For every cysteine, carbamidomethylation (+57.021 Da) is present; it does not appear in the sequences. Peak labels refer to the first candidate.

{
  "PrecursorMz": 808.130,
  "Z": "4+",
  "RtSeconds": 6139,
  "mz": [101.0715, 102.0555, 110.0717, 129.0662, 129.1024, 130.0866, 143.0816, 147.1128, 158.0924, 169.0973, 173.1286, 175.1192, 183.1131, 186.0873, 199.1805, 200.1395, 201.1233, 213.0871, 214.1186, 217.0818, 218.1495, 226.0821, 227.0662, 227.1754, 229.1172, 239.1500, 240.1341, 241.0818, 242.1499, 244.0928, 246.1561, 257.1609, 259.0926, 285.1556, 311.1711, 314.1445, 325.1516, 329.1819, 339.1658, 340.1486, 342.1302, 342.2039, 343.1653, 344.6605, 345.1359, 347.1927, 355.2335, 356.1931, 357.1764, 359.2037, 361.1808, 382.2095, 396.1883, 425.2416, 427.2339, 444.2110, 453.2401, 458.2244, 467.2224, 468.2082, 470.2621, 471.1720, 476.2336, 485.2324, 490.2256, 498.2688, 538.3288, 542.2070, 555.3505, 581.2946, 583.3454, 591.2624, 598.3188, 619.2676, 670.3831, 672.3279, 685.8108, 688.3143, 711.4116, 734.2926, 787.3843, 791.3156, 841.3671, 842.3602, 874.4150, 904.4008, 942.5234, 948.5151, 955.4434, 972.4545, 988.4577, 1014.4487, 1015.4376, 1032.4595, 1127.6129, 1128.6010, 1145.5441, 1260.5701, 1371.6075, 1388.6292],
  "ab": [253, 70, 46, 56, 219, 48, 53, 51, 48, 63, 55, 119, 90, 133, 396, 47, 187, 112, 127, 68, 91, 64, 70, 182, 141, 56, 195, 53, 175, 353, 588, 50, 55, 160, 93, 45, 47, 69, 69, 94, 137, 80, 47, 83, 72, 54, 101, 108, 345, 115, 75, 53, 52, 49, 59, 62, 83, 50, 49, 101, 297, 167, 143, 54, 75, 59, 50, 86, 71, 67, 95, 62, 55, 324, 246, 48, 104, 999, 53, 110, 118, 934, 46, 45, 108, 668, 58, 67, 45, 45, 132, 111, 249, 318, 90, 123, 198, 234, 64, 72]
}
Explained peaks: 147.1128 = y1 +K | 218.1495 = y2 +A | 347.1927 = y3 +E | 476.2336 = y4 +E | 591.2624 = y5 +D | 688.3143 = y6 +P | 344.6605 = y6^2 | 787.3843 = y7 +V | 874.4150 = y8 +S | 988.4577 = y9 +N | 257.1609 = b2 +QK | 972.4545 = b8 | 129.1024 = y1-H2O | 130.0866 = y1-NH3 | 200.1395 = y2-H2O | 201.1233 = y2-NH3 | 329.1819 = y3-H2O | 458.2244 = y4-H2O | 239.1500 = b2-H2O | 240.1341 = b2-NH3 | 841.3671 = b7-H2O | 842.3602 = b7-NH3 | 955.4434 = b8-NH3 | 101.0715 = a1 | 285.1556 = int. GQV | 314.1445 = int. AQN | 339.1658 = int. QVE-H2O | 342.1302 = int. PDE | 357.1764 = int. QVE | 444.2110 = int. QVTD | 471.1720 = int. PDEE | 542.2070 = int. PDEEA | 102.0555 = immonium E
Possible identities:
  QKQEEESLGQVTDQVEVN[+0.9840]AQNSVPDEEAK [long shot]
  QKQEEESLGQVTDQ[+0.9840]VEVNAQNSVPDEEAK [long shot]
  QKQEEESLGQ[+0.9840]VTDQVEVNAQNSVPDEEAK [long shot]
  QKQEEESLGQVTDQVEVNAQ[+0.9840]NSVPDEEAK [long shot]
Same sequence; the site is what is uncertain.
Protein: Caldesmon (CALD1, Q05682)
Protein's organism: Homo sapiens

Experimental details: This sample is of Homo sapiens origin. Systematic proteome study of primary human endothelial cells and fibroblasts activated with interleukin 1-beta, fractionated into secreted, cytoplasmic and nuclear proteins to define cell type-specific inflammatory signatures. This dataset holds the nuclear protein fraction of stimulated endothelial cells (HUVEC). Cells stimulated with IL-1beta, fractionated into secreted, cytoplasmic and nuclear fractions; tryptic digests analysed by data-dependent bottom-up LC-MS/MS on a Q Exactive Orbitrap, label-free quantification with MaxQuant. Recorded for this sample: strain: HUVEC (primary human umbilical vein endothelial cells); material: endothelial cells; treatment: interleukin 1-beta; extract: nuclear protein fraction; method: label-free DDA, Q Exactive. The peptides come from proteins digested with trypsin. The spectra were recorded with HCD fragmentation.